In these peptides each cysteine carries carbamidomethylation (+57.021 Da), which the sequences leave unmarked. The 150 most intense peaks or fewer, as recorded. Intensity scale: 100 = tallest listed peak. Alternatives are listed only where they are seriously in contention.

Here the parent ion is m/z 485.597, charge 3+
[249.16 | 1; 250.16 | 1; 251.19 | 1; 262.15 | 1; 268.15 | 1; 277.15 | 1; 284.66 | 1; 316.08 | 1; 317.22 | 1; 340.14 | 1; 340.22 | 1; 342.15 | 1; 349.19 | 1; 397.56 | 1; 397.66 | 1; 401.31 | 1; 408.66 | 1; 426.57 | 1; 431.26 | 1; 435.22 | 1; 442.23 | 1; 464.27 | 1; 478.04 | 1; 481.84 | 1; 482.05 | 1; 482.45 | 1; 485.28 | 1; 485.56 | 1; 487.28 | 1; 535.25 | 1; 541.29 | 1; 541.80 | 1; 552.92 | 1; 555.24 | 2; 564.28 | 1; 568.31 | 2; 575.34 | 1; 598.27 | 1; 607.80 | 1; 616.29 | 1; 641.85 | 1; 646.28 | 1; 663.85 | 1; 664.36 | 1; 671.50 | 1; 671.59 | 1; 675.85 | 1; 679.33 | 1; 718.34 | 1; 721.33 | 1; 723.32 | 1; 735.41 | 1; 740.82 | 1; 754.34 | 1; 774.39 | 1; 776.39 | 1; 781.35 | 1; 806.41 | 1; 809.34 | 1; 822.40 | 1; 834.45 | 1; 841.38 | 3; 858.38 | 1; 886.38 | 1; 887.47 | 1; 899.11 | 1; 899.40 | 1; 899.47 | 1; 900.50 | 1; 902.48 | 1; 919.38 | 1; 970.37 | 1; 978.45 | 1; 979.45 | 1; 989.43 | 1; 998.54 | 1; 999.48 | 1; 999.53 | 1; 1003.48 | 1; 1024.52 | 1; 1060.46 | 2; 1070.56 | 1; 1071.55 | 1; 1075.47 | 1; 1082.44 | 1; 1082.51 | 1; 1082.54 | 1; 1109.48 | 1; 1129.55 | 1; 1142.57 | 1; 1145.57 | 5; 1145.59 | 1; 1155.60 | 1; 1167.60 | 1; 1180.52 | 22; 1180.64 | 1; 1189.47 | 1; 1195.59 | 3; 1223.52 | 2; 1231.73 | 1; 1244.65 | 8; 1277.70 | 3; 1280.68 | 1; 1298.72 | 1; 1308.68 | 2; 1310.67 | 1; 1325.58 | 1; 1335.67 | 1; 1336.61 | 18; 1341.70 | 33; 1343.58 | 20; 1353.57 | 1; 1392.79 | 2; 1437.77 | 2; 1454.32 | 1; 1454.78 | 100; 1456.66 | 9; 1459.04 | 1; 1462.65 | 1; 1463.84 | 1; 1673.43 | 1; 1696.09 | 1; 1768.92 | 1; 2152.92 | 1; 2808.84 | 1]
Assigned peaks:
m/z 317.22: y3
m/z 431.26: y5
m/z 568.31: y6
m/z 284.66: y6^2
m/z 899.47: y8
m/z 998.54: y9
m/z 1145.57: y10
m/z 1244.65: y11
m/z 1341.70: y12
m/z 774.39: b6
m/z 887.47: b7
m/z 1024.52: b8
m/z 541.29: b9^2
m/z 1195.59: b11
m/z 1308.68: b12
m/z 1180.64: y11-64
m/z 1277.70: y12-64
m/z 1167.60: a11
m/z 1280.68: a12
m/z 464.27: prec-64^3
m/z 1454.78: prec
Candidate: LPVM[Oxidation]VW[Dioxidation]IHGGGLK - 85%
Modified residues: oxidation on M4 and dioxidation on W6 | Formula: C67H107N17O17S | Monoisotopic mass: 1453.7752 Da | Share of listed intensity explained: 57% | Backbone bonds with an ion: 12 of 12 | Source protein: Carboxylesterase 1F (Ces1f, Q91WU0) | Protein positions: 133-145 | Organism: Mus musculus | Order not fixed by the main ion series: none

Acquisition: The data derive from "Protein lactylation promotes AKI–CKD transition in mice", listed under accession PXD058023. Organism of origin: Mus musculus. The proteins had been digested by trypsin. The instrument used was timsTOF Pro. Fragments with a clear isotope pattern were recalculated as singly charged ions.